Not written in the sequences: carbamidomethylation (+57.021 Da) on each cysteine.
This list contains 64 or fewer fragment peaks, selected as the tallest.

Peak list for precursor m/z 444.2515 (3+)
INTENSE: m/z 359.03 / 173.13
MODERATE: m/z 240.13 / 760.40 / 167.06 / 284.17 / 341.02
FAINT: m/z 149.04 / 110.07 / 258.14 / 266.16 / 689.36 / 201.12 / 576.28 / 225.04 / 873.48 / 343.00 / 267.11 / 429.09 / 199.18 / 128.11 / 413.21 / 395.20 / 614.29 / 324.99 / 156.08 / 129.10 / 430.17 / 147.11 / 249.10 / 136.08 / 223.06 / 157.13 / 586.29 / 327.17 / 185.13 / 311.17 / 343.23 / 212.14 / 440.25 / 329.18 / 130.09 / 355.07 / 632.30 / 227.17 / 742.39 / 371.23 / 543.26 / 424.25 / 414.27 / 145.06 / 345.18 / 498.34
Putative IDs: {"SLGSLIALYEHK": "99%"}
Mods: none | Elemental formula: C61H99N15O18 | Monoisotopic mass: 1329.7293 Da | Error: +2.6 ppm | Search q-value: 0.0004 | Precursor neutral mass: 1329.733 Da | Cleavage: one end was not made by the enzyme | Order taken from the database: S1-L2
Fragment ions:
mz,ion
110.07,imm(H)
129.10,y1-H2O
130.09,y1-NH3
136.08,imm(Y)
145.06,GS internal
147.11,y1
157.13,IA-CO internal
173.13,a2
185.13,IA internal
199.18,LI-CO internal
201.12,b2
227.17,LI internal
240.13,b3-H2O
249.10,EH-H2O internal
258.14,b3
266.16,y2-H2O
267.11,EH internal
284.17,y2
327.17,b4-H2O
345.18,b4
371.23,LGSL internal
395.20,y3-H2O
413.21,y3
430.17,YEH internal
440.25,b5-H2O
543.26,LYEH internal
576.28,y4
689.36,y5
742.39,y6-H2O
760.40,y6
873.48,y7

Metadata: The peptides result from digestion with trypsin. These are HCD spectra acquired on Q Exactive.